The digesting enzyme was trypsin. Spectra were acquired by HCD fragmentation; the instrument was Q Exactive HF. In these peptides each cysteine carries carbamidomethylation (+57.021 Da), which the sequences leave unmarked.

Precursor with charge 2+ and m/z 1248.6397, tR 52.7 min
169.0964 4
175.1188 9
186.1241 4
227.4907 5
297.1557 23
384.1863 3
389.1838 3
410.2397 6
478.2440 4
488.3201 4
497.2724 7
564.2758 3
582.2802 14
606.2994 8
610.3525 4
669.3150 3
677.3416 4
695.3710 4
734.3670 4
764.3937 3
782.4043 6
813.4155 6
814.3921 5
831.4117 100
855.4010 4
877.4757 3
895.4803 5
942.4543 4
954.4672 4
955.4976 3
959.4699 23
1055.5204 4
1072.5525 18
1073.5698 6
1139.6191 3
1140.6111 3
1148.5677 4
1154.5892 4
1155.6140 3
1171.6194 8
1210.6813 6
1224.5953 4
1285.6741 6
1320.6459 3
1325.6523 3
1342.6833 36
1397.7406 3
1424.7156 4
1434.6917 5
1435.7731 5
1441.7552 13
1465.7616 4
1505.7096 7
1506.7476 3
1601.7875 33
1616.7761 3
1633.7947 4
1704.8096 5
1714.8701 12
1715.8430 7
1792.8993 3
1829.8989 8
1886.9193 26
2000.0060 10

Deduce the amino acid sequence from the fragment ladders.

Precursor at m/z 1248.6397 and 2+, hence neutral mass 2495.265 Da.

y fragments, read from the C-terminus, starting with one water and one proton (19.018):
y1 175.1188: +156.1010 = R
y 478.2440: +303.1252 = a gap (could be M(+15.99) + R, in either order)
y 606.2994: +128.0554 = a gap (could be Q, or A + G, in either order)
y 677.3416: +71.0422 = A
y 734.3670: +57.0254 = G
y 831.4117: +97.0447 = P
y 959.4699: +128.0582 = Q
y 1072.5525: +113.0826 = L/I
y 1171.6194: +99.0669 = V
y 1285.6741: +114.0547 = N
y 1342.6833: +57.0092 = G
y 1441.7552: +99.0719 = V
y 1601.7875: +160.0323 = C(+57.02)
y 1714.8701: +113.0826 = L/I
y 1829.8989: +115.0288 = D
y 1886.9193: +57.0204 = G
y 2000.0060: +113.0867 = L/I
From the last y ion up to MH+: 496.27 = residues left unassigned

b series, read from the N-terminus, beginning at a proton (1.007):
b 497.2724: +496.2651 = residues left unassigned
b 610.3525: +113.0801 = L/I
b 782.4043: +172.0518 = a gap (could be D + G, in either order)
b 895.4803: +113.0760 = L/I
b 1055.5204: +160.0401 = C(+57.02)
b 1154.5892: +99.0688 = V
b 1325.6523: +171.0631 = a gap (could be G + N, in either order)
b 1424.7156: +99.0633 = V

The steps fix <496.2651>LGDLCVGNVLQPGA<128.0554><303.1252>R, where a mass stands for residues that they leave open. Read L as L or I.

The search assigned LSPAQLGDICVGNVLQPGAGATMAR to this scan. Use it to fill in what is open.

LSPAQ accounts for the 496.2651 gap (calc. 496.265).
GA accounts for the 128.0554 gap (calc. 128.059).
TMA accounts for the 303.1252 gap (calc. 303.125).
Peptide mass: 2495.262 Da (calculated).

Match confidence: 0.99
Annotation: internal PA = 169.0964, y1 = 175.1188, internal PAQ = 297.1557, internal SPAQ = 384.1863, internal PAQL = 410.2397, y4 = 478.2440, b5 = 497.2724, y6 = 606.2994, b6 = 610.3525, y7 = 677.3416, y8 = 734.3670, b8-H2O = 764.3937, b8 = 782.4043, y9-NH3 = 814.3921, y9 = 831.4117, b9-H2O = 877.4757, b9 = 895.4803, y10-NH3 = 942.4543, y10 = 959.4699, b10 = 1055.5204, y11 = 1072.5525, y23++ = 1148.5677, b11 = 1154.5892, y12 = 1171.6194, y13 = 1285.6741, b13 = 1325.6523, y14 = 1342.6833, b14 = 1424.7156, y15 = 1441.7552, y16 = 1601.7875, y17 = 1714.8701, y18 = 1829.8989, y19 = 1886.9193, y20 = 2000.0060
Looks chimeric with: ELDECFAQANDQMEITDSLIR (2+, m/z 1249.56): y4 = 488.3201, y11 = 1320.6459, y12 = 1434.6917, y15 = 1704.8096